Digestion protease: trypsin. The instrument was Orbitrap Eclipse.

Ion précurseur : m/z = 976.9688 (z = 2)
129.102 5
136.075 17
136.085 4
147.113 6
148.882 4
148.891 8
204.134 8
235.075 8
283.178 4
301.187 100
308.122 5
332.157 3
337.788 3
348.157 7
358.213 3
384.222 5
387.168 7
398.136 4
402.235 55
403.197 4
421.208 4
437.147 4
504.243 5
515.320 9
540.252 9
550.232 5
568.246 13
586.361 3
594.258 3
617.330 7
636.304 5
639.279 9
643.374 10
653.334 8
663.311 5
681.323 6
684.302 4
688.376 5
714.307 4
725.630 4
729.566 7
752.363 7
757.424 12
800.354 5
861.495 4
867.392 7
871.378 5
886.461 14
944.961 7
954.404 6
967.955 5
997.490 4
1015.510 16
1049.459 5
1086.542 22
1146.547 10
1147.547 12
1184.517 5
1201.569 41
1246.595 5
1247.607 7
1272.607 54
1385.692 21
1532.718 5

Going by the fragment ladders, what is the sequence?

The precursor ion (m/z 976.9688, charge 2+) has a neutral mass of 1951.923 Da.

y series, read from the C-terminus, beginning at water plus a proton (19.018):
y1 147.113: +128.095 = K
y2 204.134: +57.021 = G
y3 301.187: +97.053 = P
y4 402.235: +101.048 = T
y5 515.320: +113.085 = L/I
y6 586.361: +71.041 = A
y7 643.374: +57.013 = G
y8 757.424: +114.050 = N
y9 886.461: +129.037 = E
y10 1015.510: +129.049 = E
y11 1086.542: +71.032 = A
y12 1201.569: +115.027 = D
y13 1272.607: +71.038 = A
y14 1385.692: +113.085 = L/I
y15 1532.718: +147.026 = M(+15.99)
Difference between MH+ and the last y ion: 420.21 = a gap, not read here

Starting from a proton (1.007), the b series reads from the N-terminus:
b? 421.208: +420.201 = a gap, not read here
b? 568.246: +147.038 = M(+15.99)
b? 681.323: +113.077 = L/I
b? 752.363: +71.040 = A
b? 867.392: +115.029 = D

What the steps support is [420.201]M[+15.9949]LADAEENGALTPGK; they leave the rest open. Each L may be isoleucine.

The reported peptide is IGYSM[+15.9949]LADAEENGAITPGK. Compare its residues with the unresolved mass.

IGYS accounts for the 420.201 gap (calc. 420.201).
Its calculated mass is 1951.920 Da, and the precursor gives 1951.923.

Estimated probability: 99%
Annotated peaks:
mz,ion
129.10,y1-H2O
136.08,Y immonium
147.11,y1
204.13,y2
235.08,int SM[+15.9949]
283.18,y3-H2O
301.19,y3
308.12,int GYS
348.16,int SM[+15.9949]L
384.22,y4-H2O
398.14,int YSM[+15.9949]
402.24,y4
403.20,b4-H2O
421.21,b4
504.24,b5-CH4SO
515.32,y5
540.25,a5
550.23,b5-H2O
568.25,b5
586.36,y6
617.33,b6-CH4SO
643.37,y7
653.33,a6
663.31,b6-H2O
681.32,b6
752.36,b7
757.42,y8
867.39,b8
886.46,y9
967.96,p-H2O++
997.49,y10-H2O
1015.51,y10
1049.46,b10-H2O
1086.54,y11
1201.57,y12
1272.61,y13
1385.69,y14
1532.72,y15